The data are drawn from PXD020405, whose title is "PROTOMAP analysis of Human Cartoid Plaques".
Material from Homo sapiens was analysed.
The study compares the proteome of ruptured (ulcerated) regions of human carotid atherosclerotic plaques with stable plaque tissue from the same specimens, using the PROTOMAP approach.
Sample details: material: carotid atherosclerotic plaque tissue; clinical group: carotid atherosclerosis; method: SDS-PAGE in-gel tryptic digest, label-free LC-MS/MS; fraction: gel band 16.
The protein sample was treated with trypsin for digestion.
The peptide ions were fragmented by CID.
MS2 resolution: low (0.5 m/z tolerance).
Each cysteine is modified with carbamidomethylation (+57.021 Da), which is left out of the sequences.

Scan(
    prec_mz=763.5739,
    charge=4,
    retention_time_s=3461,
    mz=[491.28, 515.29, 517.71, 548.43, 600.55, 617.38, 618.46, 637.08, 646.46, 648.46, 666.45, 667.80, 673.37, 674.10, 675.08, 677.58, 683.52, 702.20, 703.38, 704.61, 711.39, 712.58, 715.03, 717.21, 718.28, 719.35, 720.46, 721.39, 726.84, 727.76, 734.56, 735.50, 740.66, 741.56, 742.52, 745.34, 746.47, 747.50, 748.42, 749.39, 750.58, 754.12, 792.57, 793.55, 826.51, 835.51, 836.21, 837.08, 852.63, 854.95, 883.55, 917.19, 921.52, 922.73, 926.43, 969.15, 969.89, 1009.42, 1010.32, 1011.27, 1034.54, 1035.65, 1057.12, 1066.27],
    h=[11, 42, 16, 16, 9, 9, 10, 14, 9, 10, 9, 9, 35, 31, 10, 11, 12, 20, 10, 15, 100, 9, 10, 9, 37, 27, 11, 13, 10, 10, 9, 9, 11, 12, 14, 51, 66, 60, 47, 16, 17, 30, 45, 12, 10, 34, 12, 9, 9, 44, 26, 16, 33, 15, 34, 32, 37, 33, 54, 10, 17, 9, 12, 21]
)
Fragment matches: y4 (491.28), y5 (548.43), b19+++ (711.39), y7 (792.57), y7 isotope (793.55), b15++ (852.63), b16++ (917.19), y8 (921.52), b25+++ (926.43), b18++ (1009.42), y9 (1034.54), y9 isotope (1035.65), b19++ (1066.27)
Peptide: TECEGKR[Methyl]EDEGEPGDEGQLEDEGSQEK - doubtful; alternatively TECEGKREDEGE[Methyl]PGDEGQLEDEGSQEK - doubtful; alternatively TECE[Methyl]GKREDEGEPGDEGQLEDEGSQEK - doubtful; alternatively TE[Methyl]CEGKREDEGEPGDEGQLEDEGSQEK - doubtful
Same sequence; the site is what is uncertain.
Precursor neutral mass: 3050.266 Da